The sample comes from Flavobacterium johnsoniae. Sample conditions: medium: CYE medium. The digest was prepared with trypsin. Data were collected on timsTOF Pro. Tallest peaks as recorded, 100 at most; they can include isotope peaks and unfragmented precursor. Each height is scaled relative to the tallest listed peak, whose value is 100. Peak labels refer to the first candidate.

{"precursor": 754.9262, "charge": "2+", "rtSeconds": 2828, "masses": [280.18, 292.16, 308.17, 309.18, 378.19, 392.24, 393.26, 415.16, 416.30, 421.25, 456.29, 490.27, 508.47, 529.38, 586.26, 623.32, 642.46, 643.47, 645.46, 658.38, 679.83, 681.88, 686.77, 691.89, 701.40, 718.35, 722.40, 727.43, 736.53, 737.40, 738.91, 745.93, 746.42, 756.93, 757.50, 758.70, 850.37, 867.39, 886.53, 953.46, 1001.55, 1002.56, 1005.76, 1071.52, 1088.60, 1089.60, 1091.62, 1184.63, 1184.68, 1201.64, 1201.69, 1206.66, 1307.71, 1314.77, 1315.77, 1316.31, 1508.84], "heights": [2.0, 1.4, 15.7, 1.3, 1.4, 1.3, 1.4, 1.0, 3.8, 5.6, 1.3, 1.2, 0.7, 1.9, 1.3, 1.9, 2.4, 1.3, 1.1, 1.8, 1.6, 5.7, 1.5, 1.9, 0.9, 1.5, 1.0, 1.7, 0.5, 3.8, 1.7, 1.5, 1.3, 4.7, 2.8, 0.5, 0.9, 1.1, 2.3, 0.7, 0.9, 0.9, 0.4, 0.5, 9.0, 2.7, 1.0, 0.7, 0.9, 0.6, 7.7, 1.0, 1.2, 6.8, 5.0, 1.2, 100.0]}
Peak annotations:
- 416.30: y3
- 529.38: y4
- 642.46: y5
- 757.50: y6
- 886.53: y7
- 1001.55: y8
- 1088.60: y9
- 1201.69: y10
- 1314.77: y11
- 308.17: b3
- 421.25: b4
- 623.32: b6
- 867.39: b8
- 1206.66: b11
- 681.88: b12++
- 490.27: b5-H2O
- 280.18: a3
- 745.93: parent-H2O++
- 746.42: parent-NH3++
- 643.47: y5 iso1
- 1002.56: y8 iso1
- 1089.60: y9 iso1
- 1315.77: y11 iso1
Possible sequences:
1. GHILSDEDLIIRK - almost certain, 99%
PTMs: none
Chemical formula: C66H113N19O21
Theoretical neutral mass: 1507.8358 Da
Error: +1.3 ppm
Share of listed intensity explained: 37%
Bonds covered: 11 of 12
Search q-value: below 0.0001
Stretches of unproven order: G1-H2